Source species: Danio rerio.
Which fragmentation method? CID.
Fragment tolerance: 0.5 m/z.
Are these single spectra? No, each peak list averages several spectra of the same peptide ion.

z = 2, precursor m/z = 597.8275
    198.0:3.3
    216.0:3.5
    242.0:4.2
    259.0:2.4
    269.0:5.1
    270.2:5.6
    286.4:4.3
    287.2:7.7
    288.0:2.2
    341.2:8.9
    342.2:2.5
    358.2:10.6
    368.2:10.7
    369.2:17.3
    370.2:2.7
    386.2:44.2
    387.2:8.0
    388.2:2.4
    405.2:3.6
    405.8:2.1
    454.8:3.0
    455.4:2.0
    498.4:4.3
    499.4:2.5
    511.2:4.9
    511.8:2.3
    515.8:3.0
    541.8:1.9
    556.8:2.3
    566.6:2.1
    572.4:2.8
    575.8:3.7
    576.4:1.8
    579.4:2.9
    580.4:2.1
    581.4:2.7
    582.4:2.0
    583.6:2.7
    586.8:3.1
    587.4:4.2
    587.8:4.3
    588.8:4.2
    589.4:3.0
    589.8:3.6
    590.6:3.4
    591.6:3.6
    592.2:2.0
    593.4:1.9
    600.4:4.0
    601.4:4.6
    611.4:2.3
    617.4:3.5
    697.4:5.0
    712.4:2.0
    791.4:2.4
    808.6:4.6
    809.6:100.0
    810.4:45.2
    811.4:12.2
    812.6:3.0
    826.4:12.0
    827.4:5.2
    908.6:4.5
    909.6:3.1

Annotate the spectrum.
- b3, 216.0
- b4, 287.2
- a5, 358.2
- b5-H2O, 368.2
- y3, 369.2
- y3 isotope, 370.2
- b5, 386.2
- b5 isotope, 387.2
- y4, 498.4
- y5, 611.4
- b8, 697.4
- y6, 712.4
- y7-H2O, 791.4
- y7, 809.6
- y7 isotope, 810.4
- b9, 826.4
- b9 isotope, 827.4
- y8, 908.6
- y8 isotope, 909.6

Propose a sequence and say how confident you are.
SGAAVPTLEPPR, confident, 99%

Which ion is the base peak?
The peak at m/z 809.6 is assigned to y7, which represents the last 7 residues (PTLEPPR), charge 1+.

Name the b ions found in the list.
b3, b4, b5, b8 and b9.